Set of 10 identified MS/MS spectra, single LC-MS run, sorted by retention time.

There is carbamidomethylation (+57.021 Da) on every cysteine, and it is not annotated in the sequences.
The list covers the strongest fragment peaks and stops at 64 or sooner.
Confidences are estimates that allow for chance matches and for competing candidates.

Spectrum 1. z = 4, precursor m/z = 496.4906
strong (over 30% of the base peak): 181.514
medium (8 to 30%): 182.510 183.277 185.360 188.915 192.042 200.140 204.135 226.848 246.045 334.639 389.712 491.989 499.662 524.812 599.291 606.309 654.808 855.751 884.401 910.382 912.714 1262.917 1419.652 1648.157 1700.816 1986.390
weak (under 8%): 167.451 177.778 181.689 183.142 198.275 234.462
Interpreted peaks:
ion	m/z
y2 +GK	204.135
y6	606.309
y8 +YD	884.401
y11++ +QGK	599.291
b2 +AK	200.140
y12-NH3++	654.808
p-H2O++++	491.989
Proposed peptides:
* AKANSDAQQGKYDATTEGK, 90%
Modified residues: none
Chemical formula: C81H131N25O33
Intensity explained: 21%
Bonds covered: 5 of 18
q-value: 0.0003
Measured neutral mass: 1981.933 Da

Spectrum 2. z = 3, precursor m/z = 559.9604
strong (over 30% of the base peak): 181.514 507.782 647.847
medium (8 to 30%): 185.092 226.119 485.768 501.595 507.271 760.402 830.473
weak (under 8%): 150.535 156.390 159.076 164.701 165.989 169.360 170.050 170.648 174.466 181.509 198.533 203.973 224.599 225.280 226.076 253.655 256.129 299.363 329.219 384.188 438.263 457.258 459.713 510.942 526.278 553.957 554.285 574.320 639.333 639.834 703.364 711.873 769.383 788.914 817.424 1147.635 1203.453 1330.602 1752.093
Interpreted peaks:
ion	m/z
y12++	647.847
y13++ +Q	711.873
y14++ +P	760.402
y14+++	507.271
y15++ +G	788.914
y15+++	526.278
b2 +TG	159.076
b3 +P	256.129
b4 +Q	384.188
y12-NH3++	639.333
y13-NH3++	703.364
p-H2O+++	553.957
p-NH3+++	554.285
y12-NH3++ isotope	639.834
Proposed peptides:
* TGPQPQRPVKQGAGQE, 90%
Modified residues: none
Chemical formula: C70H116N24O24
Intensity explained: 34%
Bonds covered: 4 of 15
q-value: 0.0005
Measured neutral mass: 1676.859 Da

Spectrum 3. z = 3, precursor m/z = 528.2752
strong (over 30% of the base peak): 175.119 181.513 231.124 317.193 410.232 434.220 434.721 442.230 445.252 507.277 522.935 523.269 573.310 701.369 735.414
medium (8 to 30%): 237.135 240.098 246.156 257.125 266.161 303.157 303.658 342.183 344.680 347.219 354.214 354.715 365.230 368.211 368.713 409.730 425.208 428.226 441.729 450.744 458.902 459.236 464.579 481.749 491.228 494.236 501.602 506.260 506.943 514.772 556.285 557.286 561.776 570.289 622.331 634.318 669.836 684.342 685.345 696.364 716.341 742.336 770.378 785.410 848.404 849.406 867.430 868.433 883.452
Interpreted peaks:
ion	m/z
y1 +R	175.119
y2 +A	246.156
y3 +A	317.193
y4 +Q	445.252
y5 +Q	573.310
y6 +Q	701.369
y7 +M(+15.99)	848.404
b2 +KH	266.161
b3 +V	365.230
b5 +EQ	622.331
b6 +L	735.414
b6++	368.211
b7++ +M(+15.99)	441.729
y4-NH3	428.226
y5-NH3	556.285
y6-NH3	684.342
b3-H2O	347.219
b5-NH3++	303.157
p-CH4SO+++	506.943
internal HVEQ	494.236
Proposed peptides:
* KHVEQLM(+15.99)QQQAAR, 99%
Modified residues: oxidation on M7
Chemical formula: C65H111N23O21S
Intensity explained: 38%
Bonds covered: 10 of 12
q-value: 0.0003
Measured neutral mass: 1581.804 Da
Another precursor seems to contribute: KSGM(+15.99)APQPPSEGPQR (3+), giving b5 491.228, b7 716.341, y7 770.378, y8 867.430

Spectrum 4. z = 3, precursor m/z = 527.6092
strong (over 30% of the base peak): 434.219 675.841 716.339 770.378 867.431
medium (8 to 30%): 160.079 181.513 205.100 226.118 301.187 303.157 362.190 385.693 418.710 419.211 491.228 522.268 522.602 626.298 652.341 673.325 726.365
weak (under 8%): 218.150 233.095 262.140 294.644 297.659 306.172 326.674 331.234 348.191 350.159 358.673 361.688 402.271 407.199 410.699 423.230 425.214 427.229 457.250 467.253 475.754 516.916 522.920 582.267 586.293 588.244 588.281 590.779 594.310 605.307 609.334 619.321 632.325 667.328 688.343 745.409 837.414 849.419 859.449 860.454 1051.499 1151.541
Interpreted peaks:
ion	m/z
y2 +AK	218.150
y3 +L	331.234
y4 +A	402.271
y6 +DD	632.325
y7 +L	745.409
y8 +N	859.449
b4++	262.140
b5 +A	594.310
b5++	297.659
b6++ +Q	361.688
b7++ +N	418.710
Proposed peptides:
* HRTQAQNLDDALAK, 90%
Modified residues: none
Chemical formula: C65H109N23O23
Intensity explained: 8%
Bonds covered: 8 of 13
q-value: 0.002
Measured neutral mass: 1579.806 Da

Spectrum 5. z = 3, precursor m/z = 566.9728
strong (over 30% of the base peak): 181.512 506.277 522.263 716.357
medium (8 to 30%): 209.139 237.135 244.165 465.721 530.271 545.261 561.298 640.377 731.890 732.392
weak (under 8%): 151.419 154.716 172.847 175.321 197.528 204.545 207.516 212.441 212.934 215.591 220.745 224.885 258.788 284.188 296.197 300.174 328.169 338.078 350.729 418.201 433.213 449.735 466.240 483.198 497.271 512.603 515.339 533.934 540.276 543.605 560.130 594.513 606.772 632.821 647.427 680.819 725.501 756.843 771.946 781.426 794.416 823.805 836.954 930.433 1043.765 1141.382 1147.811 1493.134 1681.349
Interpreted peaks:
ion	m/z
y6	640.377
y12++	632.821
y14++ +VV	731.890
y15++ +V	781.426
b2 +HV	237.135
b8	794.416
b9++ +H	466.240
b10++ +Q	530.271
a2	209.139
p-NH3+++	561.298
y14++ isotope	732.392
Proposed peptides:
* HVVVSSGQHQPSAIPR, 90%
Modified residues: none
Chemical formula: C73H119N25O22
Intensity explained: 24%
Bonds covered: 6 of 15
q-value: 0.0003
Measured neutral mass: 1697.897 Da

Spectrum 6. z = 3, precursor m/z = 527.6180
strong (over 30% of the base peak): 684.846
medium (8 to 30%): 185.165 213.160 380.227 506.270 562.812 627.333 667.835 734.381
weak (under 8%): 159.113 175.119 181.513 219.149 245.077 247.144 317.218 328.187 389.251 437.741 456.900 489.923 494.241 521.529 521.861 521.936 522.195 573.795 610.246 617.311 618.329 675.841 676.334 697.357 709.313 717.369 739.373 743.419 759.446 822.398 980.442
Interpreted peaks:
ion	m/z
y1 +R	175.119
y3 +TL	389.251
y6 +VRD	759.446
y6++	380.227
y7++ +D	437.741
y8++ +H	506.270
y9++ +L	562.812
y10++ +E	627.333
y11++ +D	684.846
y11+++	456.900
y12++ +V	734.381
y12+++	489.923
b2 +LV	213.160
b3 +D	328.187
b7	822.398
y10-H2O++	618.329
y11-H2O++	675.841
y11-NH3++	676.334
a2	185.165
internal DE	245.077
Proposed peptides:
* LVDELHDVRDTLR, 99%
Modified residues: none
Chemical formula: C67H113N21O23
Intensity explained: 80%
Bonds covered: 9 of 12
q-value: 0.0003
Measured neutral mass: 1579.832 Da

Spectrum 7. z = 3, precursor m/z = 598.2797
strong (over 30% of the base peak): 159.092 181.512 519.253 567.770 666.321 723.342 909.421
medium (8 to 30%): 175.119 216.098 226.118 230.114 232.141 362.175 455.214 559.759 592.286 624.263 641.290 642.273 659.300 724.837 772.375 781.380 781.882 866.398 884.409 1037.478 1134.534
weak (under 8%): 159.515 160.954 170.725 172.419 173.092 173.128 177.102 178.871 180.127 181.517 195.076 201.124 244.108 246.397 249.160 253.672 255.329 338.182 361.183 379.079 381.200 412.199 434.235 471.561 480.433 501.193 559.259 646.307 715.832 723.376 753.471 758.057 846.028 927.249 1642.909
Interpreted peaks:
ion	m/z
y1 +R	175.119
y2 +G	232.141
y3 +E	361.183
y5 +GT	519.253
y6 +F	666.321
y7 +G	723.342
y7++	362.175
y8 +W	909.421
y8++	455.214
y9 +Q	1037.478
y10 +P	1134.534
y10++	567.770
b2 +SQ	216.098
b6	659.300
b8 +PQ	884.409
y10-NH3++	559.259
b6-H2O	641.290
b6-NH3	642.273
b8-H2O	866.398
internal SL-CO	173.128
internal SL	201.124
internal PQ	226.118
internal WG	244.108
internal PQW	412.199
W immonium	159.092
Proposed peptides:
* SQNESLPQWGFGTEGR, 99%
Modified residues: none
Chemical formula: C77H113N23O27
Intensity explained: 62%
Bonds covered: 10 of 15
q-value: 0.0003
Measured neutral mass: 1791.817 Da

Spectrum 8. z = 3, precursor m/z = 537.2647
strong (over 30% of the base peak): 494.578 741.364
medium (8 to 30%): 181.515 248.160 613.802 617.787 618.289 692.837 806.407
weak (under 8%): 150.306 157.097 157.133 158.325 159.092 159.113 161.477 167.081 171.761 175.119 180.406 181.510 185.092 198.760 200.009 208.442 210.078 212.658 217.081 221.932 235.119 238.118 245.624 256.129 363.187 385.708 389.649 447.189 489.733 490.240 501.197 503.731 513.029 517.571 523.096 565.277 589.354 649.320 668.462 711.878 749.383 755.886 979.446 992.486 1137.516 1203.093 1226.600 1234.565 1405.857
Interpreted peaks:
ion	m/z
y2 +TK	248.160
y3 +D	363.187
y5 +LL	589.354
y6 +C	749.383
y7 +G	806.407
y8 +W	992.486
y9++ +H	565.277
y10 +P	1226.600
y10++	613.802
y11++ +A	649.320
y12++ +S	692.837
y13++ +P	741.364
y13+++	494.578
internal APS-H2O	238.118
internal APS	256.129
internal PSAPH	490.240
W immonium	159.092
Proposed peptides:
* GAPSAPHWGCLLDTK, 99%
Modified residues: only the fixed ones
Chemical formula: C71H108N20O21S
Intensity explained: 62%
Bonds covered: 11 of 14
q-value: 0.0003
Measured neutral mass: 1608.772 Da

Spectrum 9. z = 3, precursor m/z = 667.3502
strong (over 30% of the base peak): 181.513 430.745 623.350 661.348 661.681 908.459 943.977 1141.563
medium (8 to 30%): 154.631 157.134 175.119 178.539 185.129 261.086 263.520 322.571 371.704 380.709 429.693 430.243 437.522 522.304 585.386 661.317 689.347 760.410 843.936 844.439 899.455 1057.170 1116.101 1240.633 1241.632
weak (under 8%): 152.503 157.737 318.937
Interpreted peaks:
ion	m/z
y1 +R	175.119
y4 +SIF	522.304
y5 +T	623.350
y6 +H	760.410
y6++	380.709
y7++ +V	430.243
y14++	843.936
y15++ +E	908.459
y16++ +A	943.977
b2 +LA	185.129
b10	1141.563
b11 +V	1240.633
b12++ +H	689.347
y6-H2O++	371.704
y15-H2O++	899.455
a2	157.134
p-H2O+++	661.348
p-NH3+++	661.681
y14++ isotope	844.439
b11 isotope	1241.632
Proposed peptides:
* LAEATRPTWDVHTSIFR, 99%
Modified residues: none
Chemical formula: C90H138N26O26
Intensity explained: 68%
Bonds covered: 8 of 16
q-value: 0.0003
Measured neutral mass: 1999.029 Da

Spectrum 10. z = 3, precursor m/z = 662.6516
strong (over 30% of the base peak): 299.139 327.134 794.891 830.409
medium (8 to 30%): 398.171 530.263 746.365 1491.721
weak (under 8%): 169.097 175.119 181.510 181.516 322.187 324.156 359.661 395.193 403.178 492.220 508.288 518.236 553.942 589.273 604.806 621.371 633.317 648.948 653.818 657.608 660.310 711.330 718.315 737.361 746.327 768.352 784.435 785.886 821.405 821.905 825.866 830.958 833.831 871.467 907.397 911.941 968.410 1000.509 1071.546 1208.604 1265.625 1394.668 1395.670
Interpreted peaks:
ion	m/z
y1 +R	175.119
y4 +GYI	508.288
y5 +L	621.371
y6 +Y	784.435
y7 +S	871.467
y8 +E	1000.509
y9 +A	1071.546
y10 +H	1208.604
y10++	604.806
y11 +G	1265.625
y11++	633.317
y12 +E	1394.668
y13 +P	1491.721
y13++	746.365
y14++ +P	794.891
y14+++	530.263
y15++ +A	830.409
y15+++	553.942
y16++ +Y	911.941
b2 +YY	327.134
b3 +A	398.171
y13-H2O++	737.361
y14-H2O++	785.886
y15-H2O++	821.405
a2	299.139
internal AP	169.097
internal PPE	324.156
internal APPE	395.193
internal PEGHA	492.220
internal PPEGH	518.236
internal PPEGHA	589.273
y15-H2O++ isotope	821.905
y12 isotope	1395.670
Proposed peptides:
* YYAPPEGHAESYLGYIR, 99%
Modified residues: none
Chemical formula: C93H128N22O27
Intensity explained: 90%
Bonds covered: 14 of 16
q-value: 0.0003
Measured neutral mass: 1984.933 Da

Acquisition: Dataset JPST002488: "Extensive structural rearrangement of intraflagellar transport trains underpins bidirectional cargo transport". Organism of origin: Chlamydomonas reinhardtii. The study determines the structure of retrograde intraflagellar transport trains in Chlamydomonas cilia using cryo-electron tomography and in situ cross-linking mass spectrometry. Cilia from a temperature-sensitive dynein-2 mutant, shifted to the restrictive temperature to enrich retrograde trains, were cross-linked with DSSO during deciliation. Size-exclusion fractions of the digest were analysed by LC-MS in two independent preparations. Deciliated cilia cross-linked in situ with 1 mM DSSO, acetone precipitated, reduced, alkylated, digested with trypsin/LysC, C18 desalted, fractionated by Superdex 30 size exclusion chromatography; Orbitrap Eclipse LC-MS with FAIMS at several compensation voltages. Conditions of this sample: strain: CC-4422 (dhc1b-3, mt+); genotype: dhc1b-3 temperature-sensitive dynein-2 heavy chain mutant; material: cilia; treatment: 34 °C for 10 hours, in situ DSSO cross-linking; medium: Tris-acetate-phosphate (TAP); extract: DSSO cross-linked peptides, size exclusion chromatography fraction; fraction: SEC B12. Protease used: trypsin. Data were collected on Orbitrap Eclipse.